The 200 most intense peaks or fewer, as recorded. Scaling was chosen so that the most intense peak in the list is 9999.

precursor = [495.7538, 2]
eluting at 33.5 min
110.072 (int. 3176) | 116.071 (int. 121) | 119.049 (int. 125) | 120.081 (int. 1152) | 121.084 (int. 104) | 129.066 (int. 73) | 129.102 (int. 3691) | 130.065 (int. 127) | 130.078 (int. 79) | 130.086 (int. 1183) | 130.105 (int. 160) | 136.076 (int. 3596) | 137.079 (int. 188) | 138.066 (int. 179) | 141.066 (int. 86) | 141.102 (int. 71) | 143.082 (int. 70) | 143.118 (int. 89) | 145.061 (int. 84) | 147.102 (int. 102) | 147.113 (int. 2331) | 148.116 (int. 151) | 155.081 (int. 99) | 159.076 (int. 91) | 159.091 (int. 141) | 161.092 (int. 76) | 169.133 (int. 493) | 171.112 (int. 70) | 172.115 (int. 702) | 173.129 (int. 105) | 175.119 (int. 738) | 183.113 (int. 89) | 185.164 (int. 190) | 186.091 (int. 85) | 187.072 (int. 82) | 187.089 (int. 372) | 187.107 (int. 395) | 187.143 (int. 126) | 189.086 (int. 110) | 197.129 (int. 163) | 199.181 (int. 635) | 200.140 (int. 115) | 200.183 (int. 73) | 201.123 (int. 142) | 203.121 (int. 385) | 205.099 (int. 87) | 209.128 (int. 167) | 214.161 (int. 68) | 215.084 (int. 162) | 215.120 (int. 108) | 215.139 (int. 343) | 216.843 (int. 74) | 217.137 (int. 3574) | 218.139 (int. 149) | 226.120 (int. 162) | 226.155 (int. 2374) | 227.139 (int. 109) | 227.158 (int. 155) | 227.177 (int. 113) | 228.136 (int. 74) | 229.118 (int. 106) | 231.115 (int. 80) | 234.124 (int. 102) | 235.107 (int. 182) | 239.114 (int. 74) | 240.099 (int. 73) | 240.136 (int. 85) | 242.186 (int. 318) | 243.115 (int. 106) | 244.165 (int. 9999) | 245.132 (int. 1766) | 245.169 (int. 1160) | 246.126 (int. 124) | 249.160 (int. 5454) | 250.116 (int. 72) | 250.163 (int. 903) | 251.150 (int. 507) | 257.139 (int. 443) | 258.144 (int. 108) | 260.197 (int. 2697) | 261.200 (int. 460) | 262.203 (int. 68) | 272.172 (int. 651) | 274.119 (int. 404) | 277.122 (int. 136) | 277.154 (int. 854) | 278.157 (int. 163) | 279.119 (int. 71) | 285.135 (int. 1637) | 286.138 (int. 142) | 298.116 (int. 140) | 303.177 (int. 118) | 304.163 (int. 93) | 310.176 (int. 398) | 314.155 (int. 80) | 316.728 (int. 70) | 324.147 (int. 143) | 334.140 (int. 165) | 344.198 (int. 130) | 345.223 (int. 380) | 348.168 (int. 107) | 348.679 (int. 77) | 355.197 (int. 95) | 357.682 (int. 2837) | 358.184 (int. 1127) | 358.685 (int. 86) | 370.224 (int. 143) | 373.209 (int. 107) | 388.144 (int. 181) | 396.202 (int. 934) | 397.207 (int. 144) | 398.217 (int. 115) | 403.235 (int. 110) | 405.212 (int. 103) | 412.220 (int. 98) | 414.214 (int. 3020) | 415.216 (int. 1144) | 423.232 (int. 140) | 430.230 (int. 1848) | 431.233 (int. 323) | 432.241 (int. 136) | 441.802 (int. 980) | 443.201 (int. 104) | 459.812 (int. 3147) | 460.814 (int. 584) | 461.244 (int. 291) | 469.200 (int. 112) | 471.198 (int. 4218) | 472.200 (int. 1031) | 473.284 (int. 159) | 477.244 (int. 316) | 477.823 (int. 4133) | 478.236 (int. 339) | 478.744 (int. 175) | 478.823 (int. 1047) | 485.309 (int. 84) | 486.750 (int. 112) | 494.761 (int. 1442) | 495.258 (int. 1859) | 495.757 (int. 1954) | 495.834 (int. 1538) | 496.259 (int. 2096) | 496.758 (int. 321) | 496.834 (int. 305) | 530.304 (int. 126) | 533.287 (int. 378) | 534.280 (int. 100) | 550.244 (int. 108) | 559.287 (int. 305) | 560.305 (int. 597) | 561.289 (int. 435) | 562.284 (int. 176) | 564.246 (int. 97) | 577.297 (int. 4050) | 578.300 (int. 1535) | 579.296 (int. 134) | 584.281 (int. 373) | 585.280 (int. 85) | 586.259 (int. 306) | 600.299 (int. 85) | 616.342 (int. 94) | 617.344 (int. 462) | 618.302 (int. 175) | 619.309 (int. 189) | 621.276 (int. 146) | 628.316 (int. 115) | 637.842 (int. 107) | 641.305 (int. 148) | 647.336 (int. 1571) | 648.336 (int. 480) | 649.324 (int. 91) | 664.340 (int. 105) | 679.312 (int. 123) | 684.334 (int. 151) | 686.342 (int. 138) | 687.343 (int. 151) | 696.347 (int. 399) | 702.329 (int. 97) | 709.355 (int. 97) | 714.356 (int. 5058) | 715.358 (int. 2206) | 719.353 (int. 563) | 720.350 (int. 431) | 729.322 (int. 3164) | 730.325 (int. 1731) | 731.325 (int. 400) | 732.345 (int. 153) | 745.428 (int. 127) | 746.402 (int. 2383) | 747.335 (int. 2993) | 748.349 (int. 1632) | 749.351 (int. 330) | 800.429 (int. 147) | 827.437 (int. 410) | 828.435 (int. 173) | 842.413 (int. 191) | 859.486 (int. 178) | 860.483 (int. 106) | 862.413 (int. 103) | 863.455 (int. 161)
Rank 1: YLHFGEPK
How sure: 99%
Calculated mass: 989.4971 Da; Share of listed intensity explained: 56%; Order not fixed by the main ion series: none
Peak labels: 147.11 = y1, 244.17 = y2, 373.21 = y3, 430.23 = y4, 577.30 = y5, 714.36 = y6, 357.68 = y6++, 827.44 = y7, 277.15 = b2, 414.21 = b3, 618.30 = b5, 129.10 = y1-H2O, 130.09 = y1-NH3, 226.16 = y2-H2O, 227.14 = y2-NH3, 355.20 = y3-H2O, 412.22 = y4-H2O, 559.29 = y5-H2O, 696.35 = y6-H2O, 348.68 = y6-H2O++, 396.20 = b3-H2O, 600.30 = b5-H2O, 249.16 = a2, 486.75 = precursor-H2O++, 495.76 = precursor++, 159.08 = GE-CO internal, 187.07 = GE internal, 205.10 = FG internal, 251.15 = LH internal, 257.14 = HF-CO internal, 285.14 = HF internal, 334.14 = FGE internal, 398.22 = LHF internal, 471.20 = HFGE internal, 110.07 = Imm-H, 120.08 = Imm-F, 136.08 = Imm-Y, 121.08 = Imm-F iso1, 137.08 = Imm-Y iso1, 148.12 = y1 iso1, 227.16 = y2-H2O iso1, 245.17 = y2 iso1, 250.16 = a2 iso1, 258.14 = HF-CO internal iso1, 278.16 = b2 iso1, 286.14 = HF internal iso1, 358.18 = y6++ iso1, 358.69 = y6++ iso2, 397.21 = b3-H2O iso1, 415.22 = b3 iso1, 431.23 = y4 iso1, 472.20 = HFGE internal iso1, 496.26 = precursor++ iso1, 496.76 = precursor++ iso2, 578.30 = y5 iso1, 715.36 = y6 iso1, 828.44 = y7 iso1

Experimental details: Sample species: Homo sapiens. Fragmentation was done with HCD.